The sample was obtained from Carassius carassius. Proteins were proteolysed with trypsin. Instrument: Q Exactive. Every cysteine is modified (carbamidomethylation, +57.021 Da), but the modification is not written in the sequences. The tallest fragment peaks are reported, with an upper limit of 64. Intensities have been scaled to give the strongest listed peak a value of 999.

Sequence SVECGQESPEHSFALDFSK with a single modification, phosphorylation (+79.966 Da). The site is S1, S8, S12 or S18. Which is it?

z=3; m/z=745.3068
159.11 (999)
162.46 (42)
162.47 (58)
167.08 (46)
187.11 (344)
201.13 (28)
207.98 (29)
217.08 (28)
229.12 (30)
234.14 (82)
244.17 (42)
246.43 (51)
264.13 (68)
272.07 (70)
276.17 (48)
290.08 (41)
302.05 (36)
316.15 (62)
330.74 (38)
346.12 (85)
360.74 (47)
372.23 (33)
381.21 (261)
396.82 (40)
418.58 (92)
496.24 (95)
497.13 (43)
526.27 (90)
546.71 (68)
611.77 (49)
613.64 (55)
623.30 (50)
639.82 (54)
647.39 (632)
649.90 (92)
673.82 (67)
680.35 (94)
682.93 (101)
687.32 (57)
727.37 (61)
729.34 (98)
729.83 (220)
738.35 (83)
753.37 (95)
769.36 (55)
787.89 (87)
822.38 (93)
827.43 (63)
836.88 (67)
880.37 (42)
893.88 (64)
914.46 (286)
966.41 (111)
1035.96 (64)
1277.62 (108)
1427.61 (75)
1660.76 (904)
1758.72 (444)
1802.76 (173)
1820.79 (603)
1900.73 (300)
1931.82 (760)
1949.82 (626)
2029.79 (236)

A fit to y(9)^2+ at 526.27, y(8) at 914.46 and y(11) at 1277.62 is obtained with S8 and not with S12. The ion evidence from b(2) at 187.11, b(3) at 316.15 and y(15) at 1758.72 matches a modified S8 and not a modification on S1. y(3) at 381.21, y(8) at 914.46 and y(11) at 1277.62: consistent with S8, not with S18. Site: S8. Peptide: SVECGQES(ph)PEHSFALDFSK.

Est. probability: 99%
Peak identities:
  159.11 a(2)
  187.11 b(2)
  229.12 internal-VE
  234.14 y(2)
  272.07 internal-EC-H2O
  290.08 internal-EC
  316.15 b(3)
  346.12 internal-CGQ
  381.21 y(3)
  496.24 y(4)
  526.27 y(9)^2+
  673.82 y(12)-H3PO4^2+
  680.35 y(6)
  738.35 y(13)-H3PO4^2+
  827.43 y(7)
  914.46 y(8)
  1277.62 y(11)
  1427.61 y(12)-NH3
  1660.76 y(15)-H3PO4
  1758.72 y(15)
  1820.79 y(16)-H3PO4
  1900.73 y(16)-H2O
  1949.82 y(17)-H3PO4
  2029.79 y(17)-H2O